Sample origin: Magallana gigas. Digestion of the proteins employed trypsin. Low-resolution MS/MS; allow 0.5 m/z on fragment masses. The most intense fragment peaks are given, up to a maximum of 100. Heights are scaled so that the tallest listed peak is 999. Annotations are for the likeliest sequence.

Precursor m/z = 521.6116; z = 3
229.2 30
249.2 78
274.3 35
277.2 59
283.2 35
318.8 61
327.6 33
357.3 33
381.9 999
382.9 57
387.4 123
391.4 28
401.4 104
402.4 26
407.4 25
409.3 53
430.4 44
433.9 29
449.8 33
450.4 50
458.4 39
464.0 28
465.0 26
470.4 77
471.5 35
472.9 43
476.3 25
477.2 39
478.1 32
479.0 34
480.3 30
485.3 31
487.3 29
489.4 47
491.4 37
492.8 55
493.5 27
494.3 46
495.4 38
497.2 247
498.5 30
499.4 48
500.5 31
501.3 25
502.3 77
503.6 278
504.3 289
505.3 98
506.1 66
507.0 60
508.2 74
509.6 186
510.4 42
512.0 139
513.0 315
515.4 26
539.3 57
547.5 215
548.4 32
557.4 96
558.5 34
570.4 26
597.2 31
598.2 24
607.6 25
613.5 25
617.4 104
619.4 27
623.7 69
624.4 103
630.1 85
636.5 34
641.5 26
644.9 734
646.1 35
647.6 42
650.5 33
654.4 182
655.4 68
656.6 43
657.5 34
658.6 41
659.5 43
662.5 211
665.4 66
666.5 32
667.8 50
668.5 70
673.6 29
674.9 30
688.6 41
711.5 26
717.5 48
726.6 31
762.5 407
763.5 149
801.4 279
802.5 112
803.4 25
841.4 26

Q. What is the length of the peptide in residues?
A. 13 residues.

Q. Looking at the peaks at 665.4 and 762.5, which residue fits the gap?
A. The distance between the peaks is 97.1, which fits the residue mass of proline (P), 97.1.

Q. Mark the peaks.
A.
mz,ion
381.9,y6++
644.9,b11++
762.5,y6
801.4,b7
547.5,y9++
654.4,b6
763.5,y6 13C
387.4,y3
802.5,b7 13C
401.4,b7++
557.4,b5
470.4,b4
655.4,b6 13C
665.4,y5
274.3,y2
558.5,b5 13C
666.5,y5 13C
229.2,b2

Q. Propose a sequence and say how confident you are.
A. VEQISPFPYDLVR (very strong, 99%)

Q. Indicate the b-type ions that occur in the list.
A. b2, b4, b5, b6, b7 and b11.

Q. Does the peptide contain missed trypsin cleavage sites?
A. Missed cleavages: none.

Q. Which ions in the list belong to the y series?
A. y2, y3, y5, y6 and y9.